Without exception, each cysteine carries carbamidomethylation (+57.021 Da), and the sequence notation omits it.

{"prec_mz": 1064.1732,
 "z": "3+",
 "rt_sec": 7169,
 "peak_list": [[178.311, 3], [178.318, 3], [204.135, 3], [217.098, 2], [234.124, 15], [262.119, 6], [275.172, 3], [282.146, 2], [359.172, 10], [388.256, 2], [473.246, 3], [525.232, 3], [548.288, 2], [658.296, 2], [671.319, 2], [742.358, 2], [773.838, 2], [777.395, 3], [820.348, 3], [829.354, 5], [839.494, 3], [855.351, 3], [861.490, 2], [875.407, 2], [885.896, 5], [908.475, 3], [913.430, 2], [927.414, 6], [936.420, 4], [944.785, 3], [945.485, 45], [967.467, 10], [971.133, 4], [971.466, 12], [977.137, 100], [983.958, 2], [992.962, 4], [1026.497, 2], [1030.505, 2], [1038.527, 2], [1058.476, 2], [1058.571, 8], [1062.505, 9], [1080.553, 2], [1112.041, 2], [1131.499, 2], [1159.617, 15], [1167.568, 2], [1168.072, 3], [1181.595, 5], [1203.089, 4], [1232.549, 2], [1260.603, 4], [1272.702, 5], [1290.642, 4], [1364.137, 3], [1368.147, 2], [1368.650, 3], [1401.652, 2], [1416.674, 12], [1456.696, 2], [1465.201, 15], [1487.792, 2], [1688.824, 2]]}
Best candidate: NFPPSQDASGDLYTTSSQLTLPATQCLAGK + a sodium ion in place of a proton (+21.982 Da) (site open) - 0.90
Precursor neutral mass: 3189.498 Da
Interpreted peaks:
y2: 204.14
a2: 234.12
b2: 262.12
y3: 275.17
int. PPS: 282.15
b3: 359.17
y4: 388.26
y9^2+: 473.25
int. PPSQD: 525.23
y5: 548.29
b6: 671.32
y7: 777.40
y27^3+: 944.79
y9: 945.49
y28^3+: 977.14
y10: 1058.57
y11: 1159.62
y22^2+: 1167.57
y22^2+ 13C: 1168.07
y23^2+: 1203.09
y24^2+: 1260.60
y12: 1272.70
y26^2+: 1368.15
y26^2+ 13C: 1368.65
y27^2+: 1416.67
y28-NH3^2+: 1456.70
y28^2+: 1465.20
y14: 1487.79

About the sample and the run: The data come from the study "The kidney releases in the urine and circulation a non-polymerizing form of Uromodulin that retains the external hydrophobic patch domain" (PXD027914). The sample originates from Homo sapiens. Sample details: method: Orbitrap Fusion Lumos, trypsin digest, EThcD. The proteins underwent trypsin digestion. Tandem mass spectra were obtained by HCD.